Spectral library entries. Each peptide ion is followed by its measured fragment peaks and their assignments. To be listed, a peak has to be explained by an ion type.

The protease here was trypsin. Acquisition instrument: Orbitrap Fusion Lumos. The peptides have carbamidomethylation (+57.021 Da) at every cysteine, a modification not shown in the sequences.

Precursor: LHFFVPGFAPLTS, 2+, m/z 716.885
mz[1016.535] = 91 b_9
mz[988.539] = 10 a_9
mz[945.498] = 52 b_8
mz[798.430] = 34 b_7
mz[789.409] = 11 y_8
mz[644.356] = 100 b_5
mz[616.360] = 34 a_5
mz[583.326] = 6 internal PGFAPL
mz[545.288] = 55 b_4
mz[531.273] = 21 internal HFFV
mz[517.293] = 13 a_4
mz[508.772] = 4 b_9^2+
mz[488.270] = 5 y_5
mz[432.204] = 11 internal HFF
mz[417.234] = 43 y_4
mz[398.218] = 84 b_3
mz[394.213] = 5 internal FFV
mz[383.228] = 5 internal APLT
mz[380.207] = 4 b_3-H2O
mz[373.188] = 19 internal PGFA
mz[312.192] = 37 internal PLT
mz[302.152] = 15 internal PGF
mz[294.181] = 12 internal PLT-H2O
mz[282.182] = 4 internal APL
mz[276.135] = 5 internal GFA
mz[251.150] = 58 b_2
mz[223.155] = 7 a_2
mz[207.098] = 32 y_2
mz[189.087] = 12 y_2-H2O
Confidence: very strong, 99%

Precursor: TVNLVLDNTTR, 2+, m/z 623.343
mz[1045.568] = 99 y_9
mz[1028.539] = 14 y_9-NH3
mz[1027.551] = 2 y_9-H2O
mz[931.520] = 33 y_8
mz[818.437] = 93 y_7
mz[801.414] = 3 y_7-NH3
mz[800.426] = 2 y_7-H2O
mz[719.369] = 100 y_6
mz[702.343] = 5 y_6-NH3
mz[701.361] = 1 y_6-H2O
mz[606.285] = 28 y_5
mz[589.259] = 2 y_5-NH3
mz[510.295] = 1 b_5-NH3
mz[491.256] = 37 y_4
mz[474.231] = 3 y_4-NH3
mz[428.251] = 12 b_4
mz[410.240] = 4 b_4-H2O
mz[400.256] = 6 a_4
mz[377.214] = 2 y_3
mz[327.203] = 11 internal VNL
mz[315.167] = 39 b_3
mz[297.156] = 1 b_3-H2O
mz[276.167] = 2 y_2
mz[259.140] = 1 y_2-NH3
mz[228.134] = 12 internal NL
mz[214.119] = 3 internal VN
mz[213.160] = 1 internal LV
mz[201.123] = 23 b_2
mz[200.139] = 18 internal NL-CO
mz[185.165] = 2 internal LV-CO
mz[183.113] = 3 b_2-H2O
mz[175.119] = 6 y_1
mz[173.129] = 59 a_2
Confidence: very strong, 99%